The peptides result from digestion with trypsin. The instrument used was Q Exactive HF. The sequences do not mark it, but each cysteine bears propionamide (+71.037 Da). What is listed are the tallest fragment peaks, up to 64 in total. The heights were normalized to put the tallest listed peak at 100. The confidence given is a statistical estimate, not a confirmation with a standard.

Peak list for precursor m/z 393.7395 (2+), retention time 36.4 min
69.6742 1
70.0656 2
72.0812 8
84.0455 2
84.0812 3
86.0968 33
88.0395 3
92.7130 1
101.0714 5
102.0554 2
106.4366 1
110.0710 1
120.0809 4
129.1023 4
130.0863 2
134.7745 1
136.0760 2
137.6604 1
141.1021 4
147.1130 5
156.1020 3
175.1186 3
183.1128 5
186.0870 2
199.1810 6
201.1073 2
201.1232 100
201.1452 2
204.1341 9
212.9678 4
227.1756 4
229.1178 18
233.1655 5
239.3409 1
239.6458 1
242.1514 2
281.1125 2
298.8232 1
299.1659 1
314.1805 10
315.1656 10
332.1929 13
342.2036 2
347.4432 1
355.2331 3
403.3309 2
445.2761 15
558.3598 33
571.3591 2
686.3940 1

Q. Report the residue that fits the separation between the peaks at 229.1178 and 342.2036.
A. The match is leucine or isoleucine (L/I): gap 113.0858, residue mass 113.0841.

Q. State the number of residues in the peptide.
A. Number of residues: 7.

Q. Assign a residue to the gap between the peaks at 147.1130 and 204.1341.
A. The distance between the peaks is 57.0211, which fits the residue mass of glycine (G), 57.0215.

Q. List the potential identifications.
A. DILIQGK
Estimated confidence: high

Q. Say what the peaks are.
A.
147.11	y1 +K
204.13	y2 +G
332.19	y3 +Q
445.28	y4 +I
558.36	y5 +L
229.12	b2 +DI
342.20	b3 +L
129.10	y1-18
130.09	y1-17
314.18	y3-18
315.17	y3-17
88.04	a1
201.12	a2
186.09	QG internal
199.18	IL-28 internal
227.18	IL internal
242.15	IQ internal
355.23	LIQ internal
84.05	imm(Q-17)
84.08	imm(K-17)
86.10	imm(L/I)
101.07	imm(Q)

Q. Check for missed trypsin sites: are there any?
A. No, none.